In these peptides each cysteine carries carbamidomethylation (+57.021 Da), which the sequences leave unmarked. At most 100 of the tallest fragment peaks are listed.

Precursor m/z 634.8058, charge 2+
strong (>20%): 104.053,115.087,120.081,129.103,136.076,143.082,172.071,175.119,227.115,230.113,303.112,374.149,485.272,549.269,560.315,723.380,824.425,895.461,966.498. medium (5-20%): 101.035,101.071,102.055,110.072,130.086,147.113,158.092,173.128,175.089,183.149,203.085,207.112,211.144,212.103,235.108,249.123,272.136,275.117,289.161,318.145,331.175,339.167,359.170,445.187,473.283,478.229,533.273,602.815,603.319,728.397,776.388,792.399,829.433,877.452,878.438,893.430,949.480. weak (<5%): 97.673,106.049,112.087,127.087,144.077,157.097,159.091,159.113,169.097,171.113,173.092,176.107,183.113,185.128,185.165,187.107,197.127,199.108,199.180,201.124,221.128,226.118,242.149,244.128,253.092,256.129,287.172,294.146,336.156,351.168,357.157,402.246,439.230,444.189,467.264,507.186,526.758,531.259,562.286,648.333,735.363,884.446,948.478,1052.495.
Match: (carb)-GAMAATYSALNR
Match confidence: 0.99
Chemical formula: C52H85N17O18S | Precursor error: -0.7 ppm | Explained intensity: 58% | Protein's organism: Homo sapiens
Marked peaks:
  101.035 b1
  104.053 immonium M
  112.087 immonium R-NH3
  115.087 int. AA-CO
  136.076 immonium Y
  143.082 int. AA
  144.077 a2
  158.092 y1-NH3
  172.071 b2
  173.092 int. AT
  175.089 int. AM-CO
  175.119 y1
  185.128 int. AL
  203.085 int. AM
  226.118 int. AAT-H2O
  244.128 int. AAT
  272.136 y2-NH3
  275.117 a3
  289.161 y2
  303.112 b3
  318.145 int. ATY-H2O
  336.156 int. ATY
  374.149 b4
  402.246 y3
  439.230 y8-H2O++
  445.187 b5
  473.283 y4
  549.269 y10++
  560.315 y5
  723.380 y6
  824.425 y7
  877.452 y8-H2O
  878.438 y8-NH3
  895.461 y8
  949.480 y9-NH3
  966.498 y9

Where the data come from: The material is from Homo sapiens. Sample conditions: material: lung tissue; clinical group: lung squamous cell carcinoma tumor; method: label-free LC-MS/MS, Q Exactive, basic reversed-phase fractionation; fraction: bRPLC fraction 08. Protein digestion was performed with trypsin. The technique used to fragment the peptides was HCD.